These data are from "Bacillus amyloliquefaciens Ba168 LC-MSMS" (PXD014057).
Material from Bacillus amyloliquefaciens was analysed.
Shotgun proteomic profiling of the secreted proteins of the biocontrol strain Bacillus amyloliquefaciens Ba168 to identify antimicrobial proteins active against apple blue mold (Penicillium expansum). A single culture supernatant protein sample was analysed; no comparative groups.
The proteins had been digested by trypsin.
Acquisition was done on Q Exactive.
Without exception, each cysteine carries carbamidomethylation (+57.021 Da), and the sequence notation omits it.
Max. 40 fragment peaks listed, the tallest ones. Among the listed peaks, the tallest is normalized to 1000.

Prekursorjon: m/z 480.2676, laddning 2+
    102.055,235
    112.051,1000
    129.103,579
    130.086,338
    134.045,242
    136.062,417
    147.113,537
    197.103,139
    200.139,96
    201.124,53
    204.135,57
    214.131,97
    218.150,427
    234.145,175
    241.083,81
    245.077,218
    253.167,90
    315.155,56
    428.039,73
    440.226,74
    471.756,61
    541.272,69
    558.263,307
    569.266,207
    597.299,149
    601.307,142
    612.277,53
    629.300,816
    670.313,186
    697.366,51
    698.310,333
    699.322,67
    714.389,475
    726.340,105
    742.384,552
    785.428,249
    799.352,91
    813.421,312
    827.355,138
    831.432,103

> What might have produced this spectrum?
RGQSEAIAK
Assignment confidence: 99%

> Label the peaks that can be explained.
ion	m/z
imm E	102.055
y1-H2O	129.103
y1-NH3	130.086
y1	147.113
b2-NH3	197.103
y2-H2O	200.139
y2-NH3	201.124
b2	214.131
y2	218.150
b6²⁺	315.155
parent-NH3²⁺	471.756
b5	558.263
a6	601.307
b6-NH3	612.277
b6	629.300
a7	714.389
b7	742.384
a8	785.428
b8	813.421